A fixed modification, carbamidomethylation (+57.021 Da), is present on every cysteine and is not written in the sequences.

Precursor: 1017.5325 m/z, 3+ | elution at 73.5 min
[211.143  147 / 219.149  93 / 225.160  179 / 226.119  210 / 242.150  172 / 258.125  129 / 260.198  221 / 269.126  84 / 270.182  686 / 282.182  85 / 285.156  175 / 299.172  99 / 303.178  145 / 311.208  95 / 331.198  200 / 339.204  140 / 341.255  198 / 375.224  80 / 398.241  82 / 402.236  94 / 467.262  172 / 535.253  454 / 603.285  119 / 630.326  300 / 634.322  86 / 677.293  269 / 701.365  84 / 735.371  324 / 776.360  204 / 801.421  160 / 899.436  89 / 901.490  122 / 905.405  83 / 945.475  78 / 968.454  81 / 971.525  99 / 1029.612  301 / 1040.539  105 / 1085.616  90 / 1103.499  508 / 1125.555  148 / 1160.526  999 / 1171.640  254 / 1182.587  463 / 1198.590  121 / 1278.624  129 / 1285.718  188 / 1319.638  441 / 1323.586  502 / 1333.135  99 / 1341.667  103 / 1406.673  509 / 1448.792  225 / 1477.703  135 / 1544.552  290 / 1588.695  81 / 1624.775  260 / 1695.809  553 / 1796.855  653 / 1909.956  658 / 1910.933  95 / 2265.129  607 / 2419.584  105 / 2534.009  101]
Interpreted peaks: 260.198 -> y2 +IK; 375.224 -> y3 +D; 535.253 -> y4 +C; 634.322 -> y5 +V; 735.371 -> y6 +T; 1125.555 -> y9 +YQV; 1182.587 -> y10 +G; 1319.638 -> y11 +H; 1406.673 -> y12 +S; 1477.703 -> y13 +A; 1624.775 -> y14 +F; 1695.809 -> y15 +A; 1796.855 -> y16 +T; 1909.956 -> y17 +I; 1040.539 -> y19^2 +GI; 2265.129 -> y21 +GQ; 1198.590 -> y22^2 +M; 1341.667 -> y26^2; 270.182 -> b3 +IGV; 945.475 -> y8-NH3; 1333.135 -> y26-NH3^2; 285.156 -> int(VGAG); 299.172 -> int(QGI)
Best candidate: IGVVGAGTMGQGIITAFASHGYQVTVCDIK
Match confidence: fairly confident, 90%
Modified residues: only the fixed ones | Formula: C134H216N36O41S2 | Protein match: 3-hydroxybutyryl-CoA dehydrogenase (hbd, A0A0B7GU11) | Residues: 4-33 | Order taken from the database: I1-V3, G5-T8, G10-Q11, G12-I13, Y22-V24, I29-K30

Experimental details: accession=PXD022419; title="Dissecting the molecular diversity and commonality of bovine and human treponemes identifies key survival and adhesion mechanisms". The sample: organism: Treponema phagedenis; material: cell pellet. The peptides come from proteins digested with trypsin. Note that the instrument was Q Exactive.